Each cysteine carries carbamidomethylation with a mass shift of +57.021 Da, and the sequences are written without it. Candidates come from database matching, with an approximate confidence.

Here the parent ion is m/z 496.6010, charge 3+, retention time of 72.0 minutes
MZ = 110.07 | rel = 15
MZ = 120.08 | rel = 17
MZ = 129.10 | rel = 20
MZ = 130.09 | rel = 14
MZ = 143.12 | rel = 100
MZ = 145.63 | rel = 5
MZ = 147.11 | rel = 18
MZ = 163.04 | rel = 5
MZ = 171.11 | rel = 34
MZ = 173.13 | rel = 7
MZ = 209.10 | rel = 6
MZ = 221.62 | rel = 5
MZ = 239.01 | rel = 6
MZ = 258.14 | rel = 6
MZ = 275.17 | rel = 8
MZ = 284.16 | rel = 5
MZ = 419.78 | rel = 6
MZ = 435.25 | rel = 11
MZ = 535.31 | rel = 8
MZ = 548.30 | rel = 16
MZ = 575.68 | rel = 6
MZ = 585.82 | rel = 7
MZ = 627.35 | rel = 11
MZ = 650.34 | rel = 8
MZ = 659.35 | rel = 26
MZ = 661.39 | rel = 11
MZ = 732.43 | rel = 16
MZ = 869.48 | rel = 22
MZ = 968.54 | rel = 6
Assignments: imm. H (110.07), y1-H2O (129.10), y1-NH3 (130.09), a2 (143.12), y1 (147.11), b2 (171.11), int(HA) (209.10), y2-NH3 (258.14), y2 (275.17), y8++ (435.25), y10++ (535.31), y5 (548.30), y11++ (585.82), y12-CH4SO++ (627.35), y12-H2O++ (650.34), y12++ (659.35), y6 (661.39), y7 (732.43), y8 (869.48), y9 (968.54)
Candidate sequences:
- GLM[+15.9949]TTVHAITATQK 0.99
Modified residues: oxidation on M3; Formula: C63H110N18O21S; Theoretical neutral mass: 1486.7814 Da; Mass error: -0.1 ppm; Explained intensity: 85%; Cleavages seen: 10 of 13; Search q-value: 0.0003; Neutral mass: 1486.781 Da; Residues the ladder does not order: G1-L2, T10-T12

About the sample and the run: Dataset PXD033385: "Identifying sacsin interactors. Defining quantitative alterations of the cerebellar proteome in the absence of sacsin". The study's record names Homo sapiens and Mus musculus. Sample conditions: strain: C57BL/6; material: cerebellum; genotype: Sacs knockout; extract: whole tissue lysate (8 M urea); method: Orbitrap Exploris 480. Protease used: trypsin. Fragmented using HCD.